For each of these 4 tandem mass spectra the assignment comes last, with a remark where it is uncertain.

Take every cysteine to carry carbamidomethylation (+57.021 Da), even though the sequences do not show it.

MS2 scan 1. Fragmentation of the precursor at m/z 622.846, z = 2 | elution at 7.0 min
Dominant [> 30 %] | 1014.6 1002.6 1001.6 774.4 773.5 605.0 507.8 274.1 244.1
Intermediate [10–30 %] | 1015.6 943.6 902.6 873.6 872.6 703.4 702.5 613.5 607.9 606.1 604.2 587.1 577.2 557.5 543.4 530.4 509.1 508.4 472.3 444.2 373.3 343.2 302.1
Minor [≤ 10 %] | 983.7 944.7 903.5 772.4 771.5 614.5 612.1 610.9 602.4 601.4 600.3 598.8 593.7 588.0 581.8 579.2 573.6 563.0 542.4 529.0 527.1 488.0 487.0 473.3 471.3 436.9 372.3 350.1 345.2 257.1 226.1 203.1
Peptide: MVAAVACAKVPK
ID confidence: high, 99%
Other possibilities: none found
Bond coverage: 10 of 11 | Observed mass: 1243.677 Da
Ions assigned:
1001.6  b10
773.5  y7
274.1  a3
1002.6  b10 M+1
507.8  y10++
244.1  y2
1014.6  y10
872.6  y8
472.3  b5
702.5  y6
343.2  y3
373.3  b4
943.6  y9
902.6  b9
444.2  a5
873.6  y8 M+1
302.1  b3
557.5  y11++
1015.6  y10 M+1
543.4  b6
542.4  y5
903.5  b9 M+1
436.9  y8++
345.2  a4
944.7  y9 M+1
471.3  y4
203.1  a2
226.1  y2-H2O
473.3  b5 M+1

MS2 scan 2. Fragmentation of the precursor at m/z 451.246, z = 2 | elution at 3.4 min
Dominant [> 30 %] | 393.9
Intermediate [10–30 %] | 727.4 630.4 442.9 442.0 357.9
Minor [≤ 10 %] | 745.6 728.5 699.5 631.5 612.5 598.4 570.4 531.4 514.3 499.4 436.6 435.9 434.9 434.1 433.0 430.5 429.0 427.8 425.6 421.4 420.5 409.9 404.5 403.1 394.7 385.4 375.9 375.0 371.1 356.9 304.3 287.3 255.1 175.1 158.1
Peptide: SSEVARPR
ID confidence: fairly high, 95%
Other possibilities: none found
Bond coverage: 3 of 7 | Observed mass: 900.477 Da
Ions assigned:
727.4  y6 or b7
442.0  precursor-H2O++
630.4  b6
598.4  y5
612.5  b6-H2O
631.5  b6 M+1
255.1  y2-NH3
499.4  y4
403.1  b4

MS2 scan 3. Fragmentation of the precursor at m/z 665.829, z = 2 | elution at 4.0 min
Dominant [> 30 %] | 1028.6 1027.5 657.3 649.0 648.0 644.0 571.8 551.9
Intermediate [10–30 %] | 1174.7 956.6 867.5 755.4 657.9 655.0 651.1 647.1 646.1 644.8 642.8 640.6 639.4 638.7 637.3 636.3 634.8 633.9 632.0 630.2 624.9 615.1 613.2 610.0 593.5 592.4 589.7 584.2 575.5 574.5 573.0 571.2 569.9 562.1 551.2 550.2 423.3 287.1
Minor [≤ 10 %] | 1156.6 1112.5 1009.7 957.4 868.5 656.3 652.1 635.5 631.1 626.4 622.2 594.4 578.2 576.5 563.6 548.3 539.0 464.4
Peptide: FRASNYQSTTR
ID confidence: high, 99%
Other possibilities: none found
Bond coverage: 6 of 10 | Observed mass: 1329.643 Da
Ions assigned:
657.3  precursor-H2O++
1027.5  y9
592.4  y5
867.5  b7
755.4  y6
956.6  y8
287.1  b2-NH3
464.4  y4
1156.6  b10
868.5  b7 M+1
1009.7  y9-H2O

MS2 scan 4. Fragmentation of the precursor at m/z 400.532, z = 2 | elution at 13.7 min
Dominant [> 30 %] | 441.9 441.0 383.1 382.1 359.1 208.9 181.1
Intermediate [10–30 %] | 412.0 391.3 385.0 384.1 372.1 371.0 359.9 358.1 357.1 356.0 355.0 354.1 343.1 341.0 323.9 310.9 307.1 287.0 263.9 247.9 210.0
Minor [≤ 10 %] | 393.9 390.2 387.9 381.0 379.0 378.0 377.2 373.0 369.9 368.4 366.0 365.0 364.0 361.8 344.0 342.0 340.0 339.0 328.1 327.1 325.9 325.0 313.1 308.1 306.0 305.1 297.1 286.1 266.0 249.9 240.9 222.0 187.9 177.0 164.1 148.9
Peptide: no peptide assigned
Observed mass: 799.049 Da

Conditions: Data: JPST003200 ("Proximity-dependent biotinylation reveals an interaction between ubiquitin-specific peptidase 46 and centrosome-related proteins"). Derived from Mus musculus. enzyme=trypsin. The fragment scans are low resolution (about ±0.5 m/z).